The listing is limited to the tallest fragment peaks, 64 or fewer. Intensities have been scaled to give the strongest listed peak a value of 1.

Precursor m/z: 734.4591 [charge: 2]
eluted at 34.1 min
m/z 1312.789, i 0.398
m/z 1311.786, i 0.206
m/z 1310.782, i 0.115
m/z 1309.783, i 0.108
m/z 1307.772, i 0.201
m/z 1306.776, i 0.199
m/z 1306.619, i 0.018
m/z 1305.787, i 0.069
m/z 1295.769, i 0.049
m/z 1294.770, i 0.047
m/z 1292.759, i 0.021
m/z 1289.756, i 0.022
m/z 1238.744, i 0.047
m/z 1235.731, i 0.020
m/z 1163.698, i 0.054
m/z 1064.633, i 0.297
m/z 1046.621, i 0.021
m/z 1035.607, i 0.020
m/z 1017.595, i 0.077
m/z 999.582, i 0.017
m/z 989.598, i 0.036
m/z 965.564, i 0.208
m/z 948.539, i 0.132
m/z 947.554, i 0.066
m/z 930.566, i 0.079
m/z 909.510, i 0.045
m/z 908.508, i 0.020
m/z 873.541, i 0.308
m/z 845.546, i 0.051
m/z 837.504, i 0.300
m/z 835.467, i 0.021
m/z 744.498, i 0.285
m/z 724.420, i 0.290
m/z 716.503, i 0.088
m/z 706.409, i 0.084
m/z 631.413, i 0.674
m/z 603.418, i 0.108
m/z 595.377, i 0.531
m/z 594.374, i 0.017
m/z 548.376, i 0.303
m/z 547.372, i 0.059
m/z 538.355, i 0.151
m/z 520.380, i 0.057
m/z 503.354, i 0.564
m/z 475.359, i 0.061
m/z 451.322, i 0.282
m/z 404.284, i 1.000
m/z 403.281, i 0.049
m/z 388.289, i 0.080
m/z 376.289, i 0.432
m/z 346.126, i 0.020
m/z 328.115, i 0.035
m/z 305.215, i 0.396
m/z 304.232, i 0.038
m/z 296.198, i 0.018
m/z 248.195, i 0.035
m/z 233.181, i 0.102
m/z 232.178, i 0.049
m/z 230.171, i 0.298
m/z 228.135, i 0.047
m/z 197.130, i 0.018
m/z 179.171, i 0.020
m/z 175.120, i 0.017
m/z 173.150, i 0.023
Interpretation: [TMTpro]-VVQLEGSK[TMTpro]
Probability: 0.99
Other candidates: none found
Modified residues: a TMTpro tag on the N-terminus and a TMTpro tag on K8 | Formula: C53[13C]14H116N12[15N]4O19 | Calculated monoisotopic mass: 1466.8954 Da | Precursor mass error: +5.6 ppm | Intensity explained: 69% | Bonds covered: 7 of 7 | Taxon: Mus musculus | Order not shown by the fragments: none
Annotated peaks:
451.32 → y1 +K[TMTpro]
538.36 → y2 +S
595.38 → y3 +G
724.42 → y4 +E
837.50 → y5 +L
965.56 → y6 +Q
1064.63 → y7 +V
404.28 → b1 +[TMTpro]-V
503.35 → b2 +V
631.41 → b3 +Q
744.50 → b4 +L
873.54 → b5 +E
930.57 → b6 +G
1017.60 → b7 +S
706.41 → y4-18
947.55 → y6-18
948.54 → y6-17
1046.62 → y7-18
999.58 → b7-18
376.29 → a1
475.36 → a2
603.42 → a3
716.50 → a4
845.55 → a5
989.60 → a7
228.14 → int(VQ)
305.22 → intact tag

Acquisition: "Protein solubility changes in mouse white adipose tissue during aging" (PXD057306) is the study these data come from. Material from Mus musculus was analysed. Sample details: run type: fraction series; material: white adipose tissue; fraction: basic pH reverse phase fraction 34. The protein sample was treated with trypsin for digestion. Recorded with HCD fragmentation (instrument: Q Exactive HF).